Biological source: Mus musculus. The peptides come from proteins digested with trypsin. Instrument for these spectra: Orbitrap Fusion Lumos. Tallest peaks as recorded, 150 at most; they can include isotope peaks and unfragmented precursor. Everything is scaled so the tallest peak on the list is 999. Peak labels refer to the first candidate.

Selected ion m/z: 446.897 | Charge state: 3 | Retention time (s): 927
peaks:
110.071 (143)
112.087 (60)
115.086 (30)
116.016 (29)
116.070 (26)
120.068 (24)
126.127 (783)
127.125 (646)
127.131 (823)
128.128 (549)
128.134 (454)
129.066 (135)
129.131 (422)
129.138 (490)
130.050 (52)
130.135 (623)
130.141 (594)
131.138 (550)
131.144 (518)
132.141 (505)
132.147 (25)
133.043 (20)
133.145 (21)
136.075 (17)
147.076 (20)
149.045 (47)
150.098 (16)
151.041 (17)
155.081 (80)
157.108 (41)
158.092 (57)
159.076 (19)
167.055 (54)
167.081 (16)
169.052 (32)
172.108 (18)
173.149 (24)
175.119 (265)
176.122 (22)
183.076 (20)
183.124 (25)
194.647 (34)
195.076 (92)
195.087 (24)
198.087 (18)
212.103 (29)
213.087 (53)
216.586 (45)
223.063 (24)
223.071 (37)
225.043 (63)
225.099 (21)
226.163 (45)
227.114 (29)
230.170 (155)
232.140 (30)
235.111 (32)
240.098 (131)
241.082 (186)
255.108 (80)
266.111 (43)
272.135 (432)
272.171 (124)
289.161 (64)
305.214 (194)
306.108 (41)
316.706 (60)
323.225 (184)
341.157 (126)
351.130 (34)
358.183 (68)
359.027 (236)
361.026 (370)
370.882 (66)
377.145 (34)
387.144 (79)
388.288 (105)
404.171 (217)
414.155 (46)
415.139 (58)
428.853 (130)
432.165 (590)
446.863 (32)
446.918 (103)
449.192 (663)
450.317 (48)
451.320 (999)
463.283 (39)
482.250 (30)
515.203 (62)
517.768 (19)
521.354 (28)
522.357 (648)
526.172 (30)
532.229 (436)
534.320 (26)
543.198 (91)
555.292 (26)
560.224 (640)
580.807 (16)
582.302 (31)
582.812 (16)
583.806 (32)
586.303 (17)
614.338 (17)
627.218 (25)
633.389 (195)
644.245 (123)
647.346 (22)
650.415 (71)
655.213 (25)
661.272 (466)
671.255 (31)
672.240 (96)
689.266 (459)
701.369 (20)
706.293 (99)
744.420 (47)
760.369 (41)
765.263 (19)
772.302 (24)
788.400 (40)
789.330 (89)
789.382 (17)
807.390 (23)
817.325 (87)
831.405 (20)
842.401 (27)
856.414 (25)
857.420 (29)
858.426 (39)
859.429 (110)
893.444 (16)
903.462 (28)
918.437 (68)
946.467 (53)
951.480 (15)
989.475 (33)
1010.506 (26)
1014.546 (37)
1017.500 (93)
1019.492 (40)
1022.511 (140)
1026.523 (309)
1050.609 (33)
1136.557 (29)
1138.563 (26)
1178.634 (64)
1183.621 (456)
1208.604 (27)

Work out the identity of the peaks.
- immonium R-17, 112.087
- reporter, 126.127
- reporter, 127.125
- reporter, 127.131
- reporter, 128.128
- reporter, 128.134
- reporter, 129.131
- reporter, 129.138
- reporter, 130.135
- reporter, 130.141
- reporter, 131.138
- reporter, 131.144
- reporter, 132.141
- reporter, 132.147
- immonium C(cam), 133.043
- reporter, 133.145
- b3^2+, 216.586
- y1^2+, 226.163
- b2-17, 255.108
- b2, 272.135
- whole tag, 305.214
- a3, 404.171
- b3-18, 414.155
- b3-17, 415.139
- b3, 432.165
- y1, 451.320
- y2, 522.357
- a4, 532.229
- b4-17, 543.198
- b4, 560.224
- y3-17, 633.389
- y3, 650.415
- a5, 661.272
- b5-18, 671.255
- b5-17, 672.240
- b5, 689.266
- a6, 789.330
- b6, 817.325

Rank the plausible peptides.
RDC(+57.02)QEQAK(+304.21)
Match confidence: 99%

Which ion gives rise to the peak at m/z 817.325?
The peak at m/z 817.325 is b6: the first 6 residues (RDCQEQ), charge 1+.